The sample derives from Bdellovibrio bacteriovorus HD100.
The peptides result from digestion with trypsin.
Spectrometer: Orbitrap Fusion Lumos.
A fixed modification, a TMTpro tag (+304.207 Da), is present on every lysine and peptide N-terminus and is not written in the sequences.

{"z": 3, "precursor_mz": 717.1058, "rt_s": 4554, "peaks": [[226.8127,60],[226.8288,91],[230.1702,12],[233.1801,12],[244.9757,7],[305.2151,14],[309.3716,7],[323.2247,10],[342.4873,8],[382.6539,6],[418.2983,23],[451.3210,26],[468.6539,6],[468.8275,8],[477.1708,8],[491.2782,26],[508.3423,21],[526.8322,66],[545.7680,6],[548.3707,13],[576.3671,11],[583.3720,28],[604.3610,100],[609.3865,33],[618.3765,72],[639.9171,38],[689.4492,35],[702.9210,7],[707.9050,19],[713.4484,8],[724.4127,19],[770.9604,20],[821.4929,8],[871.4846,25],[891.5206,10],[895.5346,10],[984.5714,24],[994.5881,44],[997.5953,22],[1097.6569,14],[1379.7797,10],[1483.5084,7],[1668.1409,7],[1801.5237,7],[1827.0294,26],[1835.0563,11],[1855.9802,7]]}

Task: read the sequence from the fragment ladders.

The precursor sits at m/z 717.1058 with charge 3+, so the neutral mass is 2148.296 Da.

y series, C-terminal end first, starting from the mass of water plus a proton (19.018):
y1 451.3210: +432.3032 = K(+304.21)
y2 508.3423: +57.0213 = G
y3 609.3865: +101.0442 = T
y4 724.4127: +115.0262 = D
y5 871.4846: +147.0719 = F
y6 984.5714: +113.0868 = L/I
y7 1097.6569: +113.0855 = L/I
The whole peptide (MH+) lies 1051.65 above the last y ion, matching a gap of unknown composition

Putting the steps together: (1051.65 Da)LLFDTGK. This is not a full sequence. Mass does not tell L from I, so L stands for either.

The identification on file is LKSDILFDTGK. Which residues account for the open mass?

[TMTpro]-LK[TMTpro]SD accounts for the 1051.65 gap (calc. 1051.652).
Total: 2148.298 Da calculated, 2148.296 Da from the precursor.

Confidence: 0.99
Ion assignments: 305.2151: cleaved tag | 418.2983: b1 | 451.3210: y1 | 508.3423: y2 | 526.8322: b4²⁺ | 583.3720: b5²⁺ | 609.3865: y3 | 639.9171: b6²⁺ | 713.4484: b7²⁺ | 724.4127: y4 | 770.9604: b8²⁺ | 821.4929: b9²⁺ | 871.4846: y5 | 984.5714: y6 | 1097.6569: y7